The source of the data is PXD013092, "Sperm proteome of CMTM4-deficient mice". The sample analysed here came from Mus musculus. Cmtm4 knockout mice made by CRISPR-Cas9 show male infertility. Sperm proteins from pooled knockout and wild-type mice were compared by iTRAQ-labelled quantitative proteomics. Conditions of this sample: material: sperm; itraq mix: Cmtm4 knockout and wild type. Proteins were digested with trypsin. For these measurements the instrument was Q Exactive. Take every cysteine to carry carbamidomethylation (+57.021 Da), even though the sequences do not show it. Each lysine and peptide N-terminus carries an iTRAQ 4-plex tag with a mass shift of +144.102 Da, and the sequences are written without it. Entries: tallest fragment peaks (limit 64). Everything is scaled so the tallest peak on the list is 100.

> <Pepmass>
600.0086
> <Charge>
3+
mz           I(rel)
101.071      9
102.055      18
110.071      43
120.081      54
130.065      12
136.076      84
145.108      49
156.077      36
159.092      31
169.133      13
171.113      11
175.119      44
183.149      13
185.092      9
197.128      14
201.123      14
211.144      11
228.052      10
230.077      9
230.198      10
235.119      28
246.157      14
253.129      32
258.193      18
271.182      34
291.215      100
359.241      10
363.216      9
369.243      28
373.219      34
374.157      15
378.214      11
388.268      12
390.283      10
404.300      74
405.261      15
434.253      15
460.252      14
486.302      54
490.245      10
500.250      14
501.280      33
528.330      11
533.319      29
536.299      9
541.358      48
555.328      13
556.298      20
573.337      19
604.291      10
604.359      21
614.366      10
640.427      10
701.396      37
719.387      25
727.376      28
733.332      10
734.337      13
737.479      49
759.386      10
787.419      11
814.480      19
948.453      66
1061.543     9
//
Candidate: LFQADNDLPVHLK
Probability: 0.99
Mods: only the fixed ones; Theoretical neutral mass: 1797.0029 Da; Precursor error: +0.6 ppm; Share of listed intensity explained: 48%; Protein's organism: Mus musculus; Precursor neutral mass: 1797.004 Da
Fragment annotation: immonium Q at 101.071, immonium H at 110.071, immonium F at 120.081, intact tag at 145.108, internal-PV-CO at 169.133, internal-LP-CO at 183.149, internal-PV at 197.128, internal-LP at 211.144, internal-DN at 230.077, a1 at 230.198, b1 at 258.193, y3++ at 271.182, y1 at 291.215, y5++ at 369.243, y2 at 404.300, b2 at 405.261, b3 at 533.319, y3 at 541.358, b4 at 604.359, y4 at 640.427, b5 at 719.387, y5 at 737.479, b7 at 948.453, b8 at 1061.543